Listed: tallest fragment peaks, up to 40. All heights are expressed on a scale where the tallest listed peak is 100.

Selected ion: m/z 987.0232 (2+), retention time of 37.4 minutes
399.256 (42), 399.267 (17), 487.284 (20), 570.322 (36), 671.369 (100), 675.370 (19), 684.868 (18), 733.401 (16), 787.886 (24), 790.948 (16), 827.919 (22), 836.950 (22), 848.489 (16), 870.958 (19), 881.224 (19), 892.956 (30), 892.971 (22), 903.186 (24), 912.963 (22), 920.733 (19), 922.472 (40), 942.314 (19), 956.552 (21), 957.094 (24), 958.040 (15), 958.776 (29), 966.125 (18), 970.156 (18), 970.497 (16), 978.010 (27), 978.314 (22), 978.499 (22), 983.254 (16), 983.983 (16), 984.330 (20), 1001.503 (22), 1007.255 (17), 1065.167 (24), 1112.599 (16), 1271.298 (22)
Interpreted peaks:
y_4 399.256
y_6 +GN 570.322
y_7 +T 671.369
b_5 487.284
b_7 +M(+15.99)V 733.401
b_16++ 787.886
b_18++ +PL 892.971
b_17-NH3++ 827.919
b_19-NH3++ 912.963
p-H2O++ 978.010
p-NH3++ 978.499
Top hit: SISKAM(+15.99)VENGGLVTGNPLGI (90%)
Modified residues: oxidation on M6
Elemental formula: C84H145N23O29S
Theoretical neutral mass: 1972.0299 Da
Share of listed intensity explained: 37%
Protein: Very long-chain specific acyl-CoA dehydrogenase, mitochondrial (Acadvl, P50544)
Precursor neutral mass: 1972.032 Da
Order not shown by the fragments: S1-A5, M6-V7, E8-V13, G15-N16, P17-L18, G19-I20

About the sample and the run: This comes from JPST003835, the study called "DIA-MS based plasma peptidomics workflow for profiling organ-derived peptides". The sample is from Mus musculus. The workflow contained no protease digestion step. Note that the instrument was timsTOF HT.